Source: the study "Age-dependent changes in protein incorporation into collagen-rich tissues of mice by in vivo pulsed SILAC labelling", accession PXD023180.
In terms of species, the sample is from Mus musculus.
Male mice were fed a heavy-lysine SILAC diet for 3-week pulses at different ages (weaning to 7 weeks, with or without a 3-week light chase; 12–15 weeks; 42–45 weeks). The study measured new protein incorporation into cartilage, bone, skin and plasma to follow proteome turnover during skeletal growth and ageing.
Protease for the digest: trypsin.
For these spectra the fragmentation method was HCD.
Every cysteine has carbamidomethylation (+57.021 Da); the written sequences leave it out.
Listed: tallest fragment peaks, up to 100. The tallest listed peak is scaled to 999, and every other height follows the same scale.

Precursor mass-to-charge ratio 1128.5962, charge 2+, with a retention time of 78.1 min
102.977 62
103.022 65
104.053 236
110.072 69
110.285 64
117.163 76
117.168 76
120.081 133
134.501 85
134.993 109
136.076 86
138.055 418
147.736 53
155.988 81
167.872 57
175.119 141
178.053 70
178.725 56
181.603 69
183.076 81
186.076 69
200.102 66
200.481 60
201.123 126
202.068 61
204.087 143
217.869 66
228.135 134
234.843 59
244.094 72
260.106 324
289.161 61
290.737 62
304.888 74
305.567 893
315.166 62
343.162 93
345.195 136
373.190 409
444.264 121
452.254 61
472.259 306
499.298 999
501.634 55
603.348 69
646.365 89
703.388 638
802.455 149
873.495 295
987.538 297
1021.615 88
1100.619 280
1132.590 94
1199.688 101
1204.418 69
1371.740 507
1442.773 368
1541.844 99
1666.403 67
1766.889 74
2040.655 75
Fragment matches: 104.053 [imm. M], 120.081 [imm. F], 175.119 [y1], 228.135 [int VQ], 244.094 [int QD], 260.106 [b3], 289.161 [y2], 343.162 [int VQD], 345.195 [a4], 373.190 [b4], 444.264 [a5], 472.259 [b5], 499.298 [y4], 646.365 [y5], 703.388 [y6], 802.455 [y7], 873.495 [y8], 987.538 [y9], 1100.619 [y10], 1199.688 [y11], 1371.740 [y13], 1442.773 [y14], 1541.844 [y15]
Proposed peptides:
- GAMLVQDVAGDVLNAVGFPLNR (confidence 0.99)
PTMs: none
Molecular formula: C99H162N28O30S
Calculated mass: 2255.1732 Da
Bonds covered: 16 of 21
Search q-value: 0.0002
Protein: Uncharacterized protein (1810009N02Rik, Q9D927)
Taxon: Mus musculus
Observed mass: 2255.178 Da
Order not shown by the fragments: G1-M3, Q6-D7, G10-D11, P19-L20